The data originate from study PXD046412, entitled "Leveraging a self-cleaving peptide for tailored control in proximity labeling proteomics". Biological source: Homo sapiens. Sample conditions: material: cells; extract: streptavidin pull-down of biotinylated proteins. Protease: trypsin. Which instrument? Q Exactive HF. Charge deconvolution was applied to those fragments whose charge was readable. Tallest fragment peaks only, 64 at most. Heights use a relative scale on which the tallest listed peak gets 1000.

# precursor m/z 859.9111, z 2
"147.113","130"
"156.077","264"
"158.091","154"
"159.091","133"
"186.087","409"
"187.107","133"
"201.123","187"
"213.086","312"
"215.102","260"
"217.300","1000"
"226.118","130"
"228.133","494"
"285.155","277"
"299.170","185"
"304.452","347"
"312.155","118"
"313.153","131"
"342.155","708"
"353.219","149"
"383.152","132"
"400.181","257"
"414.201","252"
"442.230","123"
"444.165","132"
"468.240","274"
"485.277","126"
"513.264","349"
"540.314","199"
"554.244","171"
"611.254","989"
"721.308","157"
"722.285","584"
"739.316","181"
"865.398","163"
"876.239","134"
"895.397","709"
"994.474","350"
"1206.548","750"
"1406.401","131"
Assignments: 156.077 [y1] | 158.091 [internal NA-CO] | 159.091 [immonium W] | 186.087 [internal NA] | 187.107 [a2] | 213.086 [internal PD] | 215.102 [b2] | 228.133 [internal IN] | 285.155 [internal GVQ] | 299.170 [internal INA] | 312.155 [internal PDV] | 342.155 [y2] | 414.201 [internal DINA] | 442.230 [b4] | 513.264 [b5] | 554.244 [y4] | 611.254 [y5] | 721.308 [y6-H2O] | 722.285 [y6-NH3] | 739.316 [y6] | 895.397 [y8] | 994.474 [y9] | 1206.548 [y11]
Suggested sequence: VDINAPDVGVQGPDWH
Confidence: almost certain, 99%
Mods: none; Chemical formula: C76H111N21O25; Matched intensity: 69%; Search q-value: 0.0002; Protein match: Neuroblast differentiation-associated protein AHNAK (AHNAK, Q09666); Position in protein: 2620-2635; Organism: Homo sapiens; Order not shown by the fragments: V1-D2, I3-N4, P6-D7, G9-V10, P13-D14